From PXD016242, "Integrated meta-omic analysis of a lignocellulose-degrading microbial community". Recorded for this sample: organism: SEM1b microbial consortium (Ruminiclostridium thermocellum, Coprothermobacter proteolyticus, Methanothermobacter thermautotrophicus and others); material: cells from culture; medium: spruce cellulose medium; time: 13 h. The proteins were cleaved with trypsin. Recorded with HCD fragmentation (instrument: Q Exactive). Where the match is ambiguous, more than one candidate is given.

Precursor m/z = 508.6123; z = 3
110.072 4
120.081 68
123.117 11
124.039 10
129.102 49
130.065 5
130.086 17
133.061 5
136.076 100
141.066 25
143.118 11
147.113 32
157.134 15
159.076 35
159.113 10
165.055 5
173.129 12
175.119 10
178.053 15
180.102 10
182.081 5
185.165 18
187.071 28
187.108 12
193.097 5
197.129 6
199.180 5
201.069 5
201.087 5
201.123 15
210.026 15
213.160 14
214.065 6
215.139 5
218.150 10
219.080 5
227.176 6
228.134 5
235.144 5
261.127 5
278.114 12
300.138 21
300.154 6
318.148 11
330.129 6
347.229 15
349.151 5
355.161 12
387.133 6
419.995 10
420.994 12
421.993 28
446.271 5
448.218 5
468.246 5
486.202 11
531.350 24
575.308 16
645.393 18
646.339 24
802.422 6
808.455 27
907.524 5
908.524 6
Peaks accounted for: [(129.102, "y1-18"), (130.086, "y1-17"), (136.076, "Imm-Y"), (147.113, "y1"), (159.076, "a2"), (187.071, "b2"), (300.138, "int(MSV-18)"), (318.148, "int(MSV)"), (347.229, "y3"), (349.151, "int(YNA)"), (387.133, "b4-18"), (448.218, "int(VYNA)"), (486.202, "b5-18"), (531.350, "y5"), (645.393, "y6"), (808.455, "y7"), (907.524, "y8"), (908.524, "y8 isotope")]
Match: GEMSVIVYNALTVK (99%)
PTMs: none
From protein: S-layer domain-containing protein (Cthe_2384, A3DI07)
Residues: 173-186
Order not fixed by the main ion series: G1-E2, M3-I6, A10-L11, T12-V13